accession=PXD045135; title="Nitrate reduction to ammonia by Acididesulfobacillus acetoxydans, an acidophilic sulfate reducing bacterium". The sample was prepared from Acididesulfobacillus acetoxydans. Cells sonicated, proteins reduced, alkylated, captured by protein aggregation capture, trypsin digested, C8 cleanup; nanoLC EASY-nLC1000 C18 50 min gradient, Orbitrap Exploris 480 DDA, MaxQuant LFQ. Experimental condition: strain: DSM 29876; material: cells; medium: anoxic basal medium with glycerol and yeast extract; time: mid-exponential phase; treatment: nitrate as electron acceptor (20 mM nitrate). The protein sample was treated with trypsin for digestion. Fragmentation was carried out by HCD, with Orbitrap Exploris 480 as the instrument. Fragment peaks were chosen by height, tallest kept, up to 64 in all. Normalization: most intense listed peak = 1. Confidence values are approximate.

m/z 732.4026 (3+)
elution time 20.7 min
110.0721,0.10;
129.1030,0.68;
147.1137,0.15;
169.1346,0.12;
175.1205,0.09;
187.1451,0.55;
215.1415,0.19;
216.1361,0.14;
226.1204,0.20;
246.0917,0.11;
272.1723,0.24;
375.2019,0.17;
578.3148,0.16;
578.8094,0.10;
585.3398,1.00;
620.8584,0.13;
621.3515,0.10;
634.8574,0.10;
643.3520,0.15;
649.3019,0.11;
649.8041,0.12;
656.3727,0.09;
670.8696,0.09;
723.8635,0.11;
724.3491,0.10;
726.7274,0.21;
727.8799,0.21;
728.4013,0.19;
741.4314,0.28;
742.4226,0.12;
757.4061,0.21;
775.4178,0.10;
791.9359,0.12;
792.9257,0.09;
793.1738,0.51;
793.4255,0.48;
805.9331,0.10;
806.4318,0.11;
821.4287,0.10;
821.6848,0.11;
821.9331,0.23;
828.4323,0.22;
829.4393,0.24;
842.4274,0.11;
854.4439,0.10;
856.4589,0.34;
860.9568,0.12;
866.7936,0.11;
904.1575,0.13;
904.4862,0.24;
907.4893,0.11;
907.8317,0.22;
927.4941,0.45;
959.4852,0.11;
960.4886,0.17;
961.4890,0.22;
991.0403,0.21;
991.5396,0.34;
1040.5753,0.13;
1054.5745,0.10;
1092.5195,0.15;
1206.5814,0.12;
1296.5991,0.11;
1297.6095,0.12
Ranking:
- TLDQLRDKGQLADGVPLGGGGK | 90%
Modifications: none
Molecular formula: C93H159N29O32
Matched intensity: 43%
Bonds covered: 8 of 21
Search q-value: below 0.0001
Protein: PIN domain protein (DEACI_1044, A0A8S0WWM7)
Position in protein: 57-78
Fragment annotation: y1 at 147.11 | y5 at 375.20 | y7 at 585.34 | y9 at 741.43 | y10 at 856.46 | y11 at 927.49 | y12 at 1040.58 | y20^2+ at 991.04 | b2 at 215.14 | b10^2+ at 578.31 | b11^2+ at 634.86 | b13^2+ at 727.88 | b15^2+ at 805.93 | y1-H2O at 129.10 | a2 at 187.15 | prec-NH3^3+ at 726.73 | b15^2+ iso1 at 806.43 | y20^2+ iso1 at 991.54